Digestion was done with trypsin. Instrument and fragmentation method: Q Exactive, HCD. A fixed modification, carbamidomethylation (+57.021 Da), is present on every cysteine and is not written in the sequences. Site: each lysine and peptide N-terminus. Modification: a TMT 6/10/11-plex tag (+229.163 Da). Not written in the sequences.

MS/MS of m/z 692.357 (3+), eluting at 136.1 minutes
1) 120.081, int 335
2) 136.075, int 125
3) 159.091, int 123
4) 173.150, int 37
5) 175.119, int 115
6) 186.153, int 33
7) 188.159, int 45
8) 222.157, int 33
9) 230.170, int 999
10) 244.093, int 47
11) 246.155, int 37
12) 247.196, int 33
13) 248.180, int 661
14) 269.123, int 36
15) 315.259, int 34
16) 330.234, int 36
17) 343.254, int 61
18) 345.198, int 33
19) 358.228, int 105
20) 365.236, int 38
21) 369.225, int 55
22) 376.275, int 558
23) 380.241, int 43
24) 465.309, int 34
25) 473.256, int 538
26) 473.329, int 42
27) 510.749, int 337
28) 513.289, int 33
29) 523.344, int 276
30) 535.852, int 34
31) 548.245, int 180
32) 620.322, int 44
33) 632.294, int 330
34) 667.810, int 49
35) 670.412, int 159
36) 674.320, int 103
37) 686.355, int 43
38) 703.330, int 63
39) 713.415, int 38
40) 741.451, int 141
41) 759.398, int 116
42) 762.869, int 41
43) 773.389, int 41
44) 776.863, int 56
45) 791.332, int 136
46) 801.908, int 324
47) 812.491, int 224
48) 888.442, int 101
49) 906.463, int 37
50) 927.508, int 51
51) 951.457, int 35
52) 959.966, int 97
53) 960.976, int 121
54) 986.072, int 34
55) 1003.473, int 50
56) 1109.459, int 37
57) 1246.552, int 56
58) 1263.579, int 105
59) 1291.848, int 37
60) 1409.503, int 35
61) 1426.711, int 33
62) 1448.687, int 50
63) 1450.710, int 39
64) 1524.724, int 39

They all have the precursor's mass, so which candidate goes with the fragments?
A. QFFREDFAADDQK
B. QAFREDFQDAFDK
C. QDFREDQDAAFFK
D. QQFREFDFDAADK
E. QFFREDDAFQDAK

Selected: C, QDFREDQDAAFFK. Matched ions (b and y): 2 for A, 3 for B, 16 for C, 3 for D and 2 for E.

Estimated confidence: 99%
Ions assigned:
- 120.081: imm. F
- 230.170: whole tag
- 244.093: internal DQ
- 330.234: a1
- 358.228: b1
- 376.275: y1
- 473.256: b2
- 510.749: b6^2
- 523.344: y2
- 548.245: internal DFRE
- 620.322: b3
- 632.294: b8^2
- 667.810: b9^2
- 670.412: y3
- 686.355: prec-H2O^3
- 703.330: b10^2
- 741.451: y4
- 759.398: b4-NH3
- 776.863: b11^2
- 801.908: y11^2
- 812.491: y5
- 888.442: b5-NH3
- 927.508: y6
- 1003.473: b6-NH3
- 1246.552: b8-NH3
- 1263.579: b8